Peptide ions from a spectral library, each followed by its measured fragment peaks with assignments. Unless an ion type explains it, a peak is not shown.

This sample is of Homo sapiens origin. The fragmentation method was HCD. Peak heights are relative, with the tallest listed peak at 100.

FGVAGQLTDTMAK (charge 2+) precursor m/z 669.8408
{120.081, 53} imm(F)
{129.103, 25} y1-H2O
{130.087, 10} y1-NH3
{143.118, 10} VA-CO internal
{147.113, 18} y1
{171.113, 10} VA internal
{177.103, 10} a2
{205.098, 77} b2
{218.151, 15} y2
{228.135, 10} GVA internal
{257.125, 11} AGQ internal
{304.166, 61} b3
{347.209, 9} a4
{349.191, 11} y3
{375.204, 8} b4
{450.239, 24} y4
{565.267, 17} y5
{666.315, 43} y6
{779.399, 47} y7
{890.435, 11} y8-NH3
{907.458, 16} y8
{964.480, 97} y9
{1035.517, 100} y10
{1191.609, 12} y12
Assignment confidence: 99%